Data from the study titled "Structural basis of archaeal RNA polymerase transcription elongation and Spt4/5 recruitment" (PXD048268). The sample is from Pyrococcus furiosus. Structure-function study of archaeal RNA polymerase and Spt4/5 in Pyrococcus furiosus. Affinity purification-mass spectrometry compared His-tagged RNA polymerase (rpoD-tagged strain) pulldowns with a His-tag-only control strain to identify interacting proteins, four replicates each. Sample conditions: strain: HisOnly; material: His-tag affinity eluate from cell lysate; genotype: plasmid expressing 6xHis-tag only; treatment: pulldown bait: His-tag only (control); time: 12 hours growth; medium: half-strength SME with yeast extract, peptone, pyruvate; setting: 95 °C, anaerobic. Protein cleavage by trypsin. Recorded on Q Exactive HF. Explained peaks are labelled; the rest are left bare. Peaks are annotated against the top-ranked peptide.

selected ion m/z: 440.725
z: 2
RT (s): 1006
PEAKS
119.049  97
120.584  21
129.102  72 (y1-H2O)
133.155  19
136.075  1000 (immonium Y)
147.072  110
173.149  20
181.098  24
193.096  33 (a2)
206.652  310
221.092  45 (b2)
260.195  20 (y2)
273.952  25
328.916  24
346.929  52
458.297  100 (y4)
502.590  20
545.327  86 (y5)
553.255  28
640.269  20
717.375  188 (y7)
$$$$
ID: YGDSPTIK, probability 99%
Modifications: none
Elemental formula: C39H61N9O14
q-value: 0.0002
Protein match: Fe-S cluster assembly protein SufD (PFDSM3638_06410, A0A5C0XNX1)
Position in protein: 13-20
Neutral mass: 879.435 Da